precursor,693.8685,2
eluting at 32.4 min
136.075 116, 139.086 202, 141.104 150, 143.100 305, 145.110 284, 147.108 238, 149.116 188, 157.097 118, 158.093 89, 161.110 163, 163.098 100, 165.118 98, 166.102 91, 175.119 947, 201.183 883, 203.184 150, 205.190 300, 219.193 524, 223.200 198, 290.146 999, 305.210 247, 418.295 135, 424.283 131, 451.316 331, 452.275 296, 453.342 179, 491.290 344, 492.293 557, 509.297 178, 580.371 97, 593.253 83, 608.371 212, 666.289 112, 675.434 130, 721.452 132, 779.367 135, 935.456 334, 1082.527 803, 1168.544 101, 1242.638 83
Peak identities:
| m/z | ion |
|---|---|
| 175.119 | y1 +R |
| 290.146 | y2 +D |
| 666.289 | y5 +FND |
| 779.367 | y6 +L |
| 935.456 | y8 +GV |
| 452.275 | b1 +(itraq8)-F |
| 509.297 | b2 +G |
| 608.371 | b3 +V |
| 721.452 | b4 +L |
| 158.093 | y1-NH3 |
| 491.290 | b2-H2O |
| 424.283 | a1 |
| 580.371 | a3 |
| 305.210 | tag ion |
Top candidate: (itraq8)-FGVLFNDDR
Probability: 99%
Elemental formula: C56[13C]7H95N16[15N]O18; Precursor error: -1.6 ppm; Share of listed intensity explained: 40%; Bonds covered: 6 of 8; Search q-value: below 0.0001; Protein match: Costars family protein ABRACL (A0A3Q1FV66); Protein positions: 30-38; Species: Acanthochromis polyacanthus; Measured neutral mass: 1385.722 Da; Order not fixed by the main ion series: F5-D7

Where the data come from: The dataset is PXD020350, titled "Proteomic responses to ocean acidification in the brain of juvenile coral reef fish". Source species: Acanthochromis polyacanthus. Experimental condition: material: whole brain; time: juvenile, 5 weeks old; extract: protein, tryptic peptides, SCX fractionated; mixed channels: control and elevated CO2 (short-term, long-term, inter-generational) for sensitive and tolerant parental phenotypes. Proteins were subjected to digestion with trypsin. The measurements were made on Q Exactive HF.